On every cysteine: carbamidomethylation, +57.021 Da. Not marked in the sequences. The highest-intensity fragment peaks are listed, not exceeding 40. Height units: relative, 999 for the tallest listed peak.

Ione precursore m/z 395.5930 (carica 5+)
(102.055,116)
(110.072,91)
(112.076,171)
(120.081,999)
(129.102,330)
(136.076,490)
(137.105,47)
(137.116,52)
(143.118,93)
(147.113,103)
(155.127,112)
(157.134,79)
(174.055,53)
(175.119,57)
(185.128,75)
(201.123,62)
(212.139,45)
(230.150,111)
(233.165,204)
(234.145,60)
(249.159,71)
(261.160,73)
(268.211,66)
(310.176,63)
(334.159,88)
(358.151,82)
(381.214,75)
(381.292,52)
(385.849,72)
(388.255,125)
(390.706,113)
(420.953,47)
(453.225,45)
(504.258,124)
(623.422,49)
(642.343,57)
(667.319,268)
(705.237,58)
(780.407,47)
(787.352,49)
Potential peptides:
1. TKPSDEEM[+15.9949]LFIYGHYK [probable]
Elemental formula: C90H132N20O28S | Theoretical neutral mass: 1972.9241 Da | Precursor error: +2.3 ppm | Explained intensity: 69% | Bond coverage: 7 of 15 | Taxon: Homo sapiens
Peaks accounted for: 102.055 -> immonium E | 110.072 -> immonium H | 120.081 -> immonium F | 129.102 -> y1-H2O | 136.076 -> immonium Y | 147.113 -> y1 | 212.139 -> b2-H2O | 230.150 -> b2 | 233.165 -> internal-LF-CO | 261.160 -> internal-LF | 310.176 -> y2 | 334.159 -> y5++ | 358.151 -> internal-YGH | 390.706 -> y6++ | 504.258 -> y4 | 667.319 -> y5 | 705.237 -> internal-PSDEEM[+15.9949] | 780.407 -> y6 | 787.352 -> b7

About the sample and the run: The origin of the sample is Homo sapiens. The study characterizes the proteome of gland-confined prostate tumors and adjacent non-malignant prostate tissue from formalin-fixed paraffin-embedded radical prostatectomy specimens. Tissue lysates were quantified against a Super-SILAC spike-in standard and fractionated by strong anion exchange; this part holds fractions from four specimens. Sample conditions: material: prostate tissue (FFPE); method: Super-SILAC spike-in, Q Exactive; extract: whole cell protein extract, FASP, SAX fractionated. Enzyme used for proteolysis: trypsin. Fragmentation: HCD.